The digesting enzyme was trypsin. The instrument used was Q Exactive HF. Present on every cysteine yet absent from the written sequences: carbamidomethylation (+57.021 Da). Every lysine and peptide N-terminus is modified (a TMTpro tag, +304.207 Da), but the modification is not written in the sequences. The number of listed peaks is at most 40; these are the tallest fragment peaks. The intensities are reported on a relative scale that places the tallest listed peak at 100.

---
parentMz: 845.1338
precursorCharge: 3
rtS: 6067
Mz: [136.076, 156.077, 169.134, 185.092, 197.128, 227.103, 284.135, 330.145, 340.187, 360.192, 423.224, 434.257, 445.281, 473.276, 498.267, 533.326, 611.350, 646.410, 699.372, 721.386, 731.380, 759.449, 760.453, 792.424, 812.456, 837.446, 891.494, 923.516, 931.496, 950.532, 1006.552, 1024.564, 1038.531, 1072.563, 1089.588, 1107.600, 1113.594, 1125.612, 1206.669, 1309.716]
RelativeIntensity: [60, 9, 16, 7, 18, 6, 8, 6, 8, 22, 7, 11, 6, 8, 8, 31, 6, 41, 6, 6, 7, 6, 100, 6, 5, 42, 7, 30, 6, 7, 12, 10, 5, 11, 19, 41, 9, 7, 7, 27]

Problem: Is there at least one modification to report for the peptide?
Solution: No, none to report.

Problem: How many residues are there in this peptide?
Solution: 20 residues long.

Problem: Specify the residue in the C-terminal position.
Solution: Histidine [H].

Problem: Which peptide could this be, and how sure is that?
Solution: EVLNYTTVPVYLPEITIGAH (99%)

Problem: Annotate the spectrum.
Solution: y1 at 156.08, y3 at 284.14, y5 at 498.27, y6 at 611.35, y8 at 837.45, y9 at 950.53, y10 at 1113.59, y12 at 1309.72, b1 at 434.26, b2 at 533.33, b3 at 646.41, b4 at 760.45, b5 at 923.52, b6 at 1024.56, b7 at 1125.61, b6-H2O at 1006.55, b7-H2O at 1107.60, b8-H2O at 1206.67, int. VP-CO at 169.13, int. VP at 197.13, int. PE at 227.10, int. LPE at 340.19, int. PVY at 360.19, int. PVYL at 473.28, int. PVYLPE at 699.37, Imm-Y at 136.08

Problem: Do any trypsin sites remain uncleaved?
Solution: Missed cleavages: none.

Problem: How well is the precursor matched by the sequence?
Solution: The mass error is -0.2 ppm, as the calculated m/z is 845.1340.

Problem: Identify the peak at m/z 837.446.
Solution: The signal at m/z 837.446 corresponds to y8, namely the last 8 residues (PEITIGAH), charge 1+.